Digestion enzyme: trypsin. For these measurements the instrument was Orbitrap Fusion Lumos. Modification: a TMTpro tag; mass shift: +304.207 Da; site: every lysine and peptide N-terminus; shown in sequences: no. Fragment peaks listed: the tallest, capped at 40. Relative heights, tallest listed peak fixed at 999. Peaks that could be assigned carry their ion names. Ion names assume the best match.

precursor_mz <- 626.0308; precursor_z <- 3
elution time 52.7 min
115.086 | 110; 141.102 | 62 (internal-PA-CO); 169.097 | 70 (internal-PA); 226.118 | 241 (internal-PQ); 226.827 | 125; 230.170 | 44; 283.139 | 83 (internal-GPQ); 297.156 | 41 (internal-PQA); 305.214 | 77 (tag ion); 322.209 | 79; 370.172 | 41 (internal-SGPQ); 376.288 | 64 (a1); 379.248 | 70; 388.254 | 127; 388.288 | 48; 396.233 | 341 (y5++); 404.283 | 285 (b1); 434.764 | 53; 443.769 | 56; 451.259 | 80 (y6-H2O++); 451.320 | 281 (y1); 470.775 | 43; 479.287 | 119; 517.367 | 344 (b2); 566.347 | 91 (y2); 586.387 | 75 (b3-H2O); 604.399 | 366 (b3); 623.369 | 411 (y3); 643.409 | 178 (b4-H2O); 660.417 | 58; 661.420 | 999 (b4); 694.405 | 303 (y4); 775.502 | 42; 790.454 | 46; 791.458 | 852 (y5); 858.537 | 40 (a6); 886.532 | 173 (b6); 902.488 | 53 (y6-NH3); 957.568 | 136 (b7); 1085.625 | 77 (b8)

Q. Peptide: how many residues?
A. Residue count: 13.

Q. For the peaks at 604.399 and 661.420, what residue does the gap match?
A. A gap of 57.021 fits glycine (G), residue mass 57.021.

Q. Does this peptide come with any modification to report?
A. No reportable modification.

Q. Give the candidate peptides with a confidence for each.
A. VLSGPQAQPAGDK
Match probability: 99%

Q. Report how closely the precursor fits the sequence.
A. Against the calculated m/z of 626.0310, the error is -0.3 ppm.